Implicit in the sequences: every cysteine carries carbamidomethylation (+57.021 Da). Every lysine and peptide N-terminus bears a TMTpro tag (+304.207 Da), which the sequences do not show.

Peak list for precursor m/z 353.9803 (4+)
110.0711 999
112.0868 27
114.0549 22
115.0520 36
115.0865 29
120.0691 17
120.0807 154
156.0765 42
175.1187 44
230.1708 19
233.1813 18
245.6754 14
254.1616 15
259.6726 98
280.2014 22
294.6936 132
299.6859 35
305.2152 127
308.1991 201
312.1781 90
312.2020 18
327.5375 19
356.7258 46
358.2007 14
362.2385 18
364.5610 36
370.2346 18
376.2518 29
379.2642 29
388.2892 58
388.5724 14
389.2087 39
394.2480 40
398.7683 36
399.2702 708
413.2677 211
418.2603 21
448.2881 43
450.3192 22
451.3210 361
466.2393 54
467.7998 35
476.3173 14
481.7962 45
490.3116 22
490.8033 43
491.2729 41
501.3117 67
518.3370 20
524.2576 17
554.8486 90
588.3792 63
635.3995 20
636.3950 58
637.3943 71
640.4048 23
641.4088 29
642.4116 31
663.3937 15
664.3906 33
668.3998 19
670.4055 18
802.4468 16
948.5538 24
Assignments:
m/z 451.3210: y1+
m/z 588.3792: y2+
m/z 294.6936: y2++
m/z 448.2881: y5++
m/z 362.2385: b1+
m/z 518.3370: b2+
m/z 259.6726: b2++
m/z 308.1991: b3++
m/z 356.7258: b4++
m/z 413.2677: b5++
m/z 481.7962: b6++
m/z 501.3117: b2-NH3+
m/z 299.6859: b3-NH3++
m/z 254.1616: int RP
m/z 110.0711: imm. H
m/z 112.0868: imm. R-NH3
m/z 305.2152: tag ion
Possible sequences:
1) GRPPLHK (near certain)
Explained intensity: 52% | Backbone bonds with an ion: 6 of 6 | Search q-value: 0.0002 | Protein: Cohesin subunit SA-1 (STAG1, Q8WVM7) | Location: 1080-1086 | Stretches of unproven order: none

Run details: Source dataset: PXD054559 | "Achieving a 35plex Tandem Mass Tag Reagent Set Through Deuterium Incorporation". Species sampled: Homo sapiens. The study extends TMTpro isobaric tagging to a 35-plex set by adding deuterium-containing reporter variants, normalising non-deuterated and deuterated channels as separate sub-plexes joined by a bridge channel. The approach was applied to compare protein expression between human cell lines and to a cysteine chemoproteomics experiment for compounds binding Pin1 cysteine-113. Digestion enzyme: trypsin. Fragmentation technique: HCD.